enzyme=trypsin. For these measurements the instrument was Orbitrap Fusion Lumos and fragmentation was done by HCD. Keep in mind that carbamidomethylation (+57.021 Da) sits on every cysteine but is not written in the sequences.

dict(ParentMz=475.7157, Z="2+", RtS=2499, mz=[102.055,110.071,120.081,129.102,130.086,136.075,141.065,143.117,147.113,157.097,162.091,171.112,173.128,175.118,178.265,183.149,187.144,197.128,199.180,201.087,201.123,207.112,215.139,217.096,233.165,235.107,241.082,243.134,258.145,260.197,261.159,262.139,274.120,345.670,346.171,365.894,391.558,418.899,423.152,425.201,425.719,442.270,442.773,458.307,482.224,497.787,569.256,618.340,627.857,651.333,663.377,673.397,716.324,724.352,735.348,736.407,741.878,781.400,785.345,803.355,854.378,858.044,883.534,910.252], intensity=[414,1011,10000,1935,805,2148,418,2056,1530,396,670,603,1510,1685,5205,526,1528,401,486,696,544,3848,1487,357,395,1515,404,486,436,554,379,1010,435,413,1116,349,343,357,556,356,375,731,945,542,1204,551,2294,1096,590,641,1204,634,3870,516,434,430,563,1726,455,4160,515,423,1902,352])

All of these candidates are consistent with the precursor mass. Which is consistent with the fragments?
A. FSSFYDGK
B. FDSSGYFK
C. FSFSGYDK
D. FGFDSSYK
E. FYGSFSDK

C
Totals of matched b and y ions: 5 for A, 2 for B, 8 for C, 2 for D and 3 for E.

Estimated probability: 99%
Annotation: imm(F) at 120.081 | y1-H2O at 129.102 | y1-NH3 at 130.086 | imm(Y) at 136.075 | y1 at 147.113 | a2 at 207.112 | b2-H2O at 217.096 | b2 at 235.107 | y2 at 262.139 | internal SGYD at 423.152 | y3 at 425.201 | y4 at 482.224 | y5 at 569.256 | y6 at 716.324 | y7-H2O at 785.345 | y7 at 803.355